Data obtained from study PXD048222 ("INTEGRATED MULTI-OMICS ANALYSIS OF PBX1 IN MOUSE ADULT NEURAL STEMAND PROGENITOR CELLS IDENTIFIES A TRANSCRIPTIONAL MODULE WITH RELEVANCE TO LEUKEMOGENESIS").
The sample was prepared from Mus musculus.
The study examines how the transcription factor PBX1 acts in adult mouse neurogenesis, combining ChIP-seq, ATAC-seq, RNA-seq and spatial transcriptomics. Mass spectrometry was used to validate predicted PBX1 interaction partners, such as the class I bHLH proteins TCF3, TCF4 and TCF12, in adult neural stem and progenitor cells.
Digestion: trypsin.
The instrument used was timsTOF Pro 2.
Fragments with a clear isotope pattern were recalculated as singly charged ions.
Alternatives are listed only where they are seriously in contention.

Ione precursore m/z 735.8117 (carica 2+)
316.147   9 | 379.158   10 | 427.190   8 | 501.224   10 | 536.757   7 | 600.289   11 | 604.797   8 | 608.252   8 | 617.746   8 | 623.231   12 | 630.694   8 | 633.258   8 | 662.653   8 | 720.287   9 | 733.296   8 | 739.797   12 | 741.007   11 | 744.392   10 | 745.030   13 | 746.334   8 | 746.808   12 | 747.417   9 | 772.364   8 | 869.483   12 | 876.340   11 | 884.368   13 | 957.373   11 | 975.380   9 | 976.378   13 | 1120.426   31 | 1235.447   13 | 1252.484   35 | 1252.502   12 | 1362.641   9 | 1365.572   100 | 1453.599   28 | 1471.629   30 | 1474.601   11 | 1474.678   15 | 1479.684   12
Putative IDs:
1. SPFC(+57.02)EEIIC(+57.02)C(+57.02)R | 0.60
2. none of these | 0.40
Observed mass: 1469.609 Da
What each peak is:
316.147   9 = none | 379.158   10 = none | 427.190   8 = none | 501.224   10 = none | 536.757   7 = none | 600.289   11 = none | 604.797   8 = none | 608.252   8 = y4 | 617.746   8 = none | 623.231   12 = none | 630.694   8 = none | 633.258   8 = none | 662.653   8 = none | 720.287   9 = none | 733.296   8 = none | 739.797   12 = none | 741.007   11 = none | 744.392   10 = none | 745.030   13 = none | 746.334   8 = none | 746.808   12 = none | 747.417   9 = none | 772.364   8 = none | 869.483   12 = none | 876.340   11 = none | 884.368   13 = none | 957.373   11 = none | 975.380   9 = none | 976.378   13 = none | 1120.426   31 = none | 1235.447   13 = none | 1252.484   35 = none | 1252.502   12 = none | 1362.641   9 = none | 1365.572   100 = y10-H2O | 1453.599   28 = none | 1471.629   30 = none | 1474.601   11 = none | 1474.678   15 = none | 1479.684   12 = none